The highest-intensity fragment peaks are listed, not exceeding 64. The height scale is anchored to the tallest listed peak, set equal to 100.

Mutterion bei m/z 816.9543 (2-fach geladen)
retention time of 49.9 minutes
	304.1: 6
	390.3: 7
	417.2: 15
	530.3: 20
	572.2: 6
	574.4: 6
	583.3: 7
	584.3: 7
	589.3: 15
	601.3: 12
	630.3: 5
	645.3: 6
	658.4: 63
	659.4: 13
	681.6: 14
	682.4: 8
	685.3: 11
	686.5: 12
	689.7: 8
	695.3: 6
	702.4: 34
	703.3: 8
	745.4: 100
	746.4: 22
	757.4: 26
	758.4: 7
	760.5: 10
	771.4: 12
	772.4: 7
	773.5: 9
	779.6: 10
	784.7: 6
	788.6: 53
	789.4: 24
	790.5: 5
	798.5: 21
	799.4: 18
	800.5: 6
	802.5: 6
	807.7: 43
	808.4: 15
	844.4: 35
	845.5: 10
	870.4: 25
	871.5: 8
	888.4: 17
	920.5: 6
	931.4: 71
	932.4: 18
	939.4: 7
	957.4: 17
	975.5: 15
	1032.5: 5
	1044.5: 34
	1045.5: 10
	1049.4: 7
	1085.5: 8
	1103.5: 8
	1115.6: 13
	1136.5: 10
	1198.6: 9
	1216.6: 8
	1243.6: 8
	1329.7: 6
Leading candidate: LFEQALSVSGALLER, 99%
Modified residues: none
Chemical formula: C73H121N19O23
Backbone bonds with an ion: 12 of 14
Observed mass: 1631.894 Da
Termini: one end was not made by the enzyme
Interpreted peaks: 304.1 -> y2; 390.3 -> b3; 417.2 -> y3; 530.3 -> y4; 572.2 -> b5-NH3; 583.3 -> y5-H2O; 589.3 -> b5; 601.3 -> y5; 658.4 -> y6; 659.4 -> y6 iso1; 685.3 -> b6-NH3; 702.4 -> b6; 703.3 -> b6 iso1; 745.4 -> y7; 746.4 -> y7 iso1; 760.5 -> y14 2+; 771.4 -> b7-H2O; 789.4 -> b7; 790.5 -> b7 iso1; 807.7 -> precursor-H2O 2+; 844.4 -> y8; 845.5 -> y8 iso1; 870.4 -> b8-H2O; 888.4 -> b8; 931.4 -> y9; 932.4 -> y9 iso1; 957.4 -> b9-H2O; 975.5 -> b9; 1032.5 -> b10; 1044.5 -> y10; 1045.5 -> y10 iso1; 1085.5 -> b11-H2O; 1103.5 -> b11; 1115.6 -> y11; 1198.6 -> b12-H2O; 1216.6 -> b12; 1243.6 -> y12; 1329.7 -> b13

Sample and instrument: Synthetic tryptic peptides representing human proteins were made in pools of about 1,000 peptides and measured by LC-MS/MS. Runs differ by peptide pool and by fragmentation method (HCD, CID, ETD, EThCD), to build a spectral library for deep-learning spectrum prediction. Conditions of this sample: run type: standard; material: synthetic tryptic peptide pool. Acquisition details: instrument Orbitrap Fusion ETD, fragmentation CID. Fragments were measured at unit resolution, so match them within 0.5 m/z. The sample consists of synthetic peptides.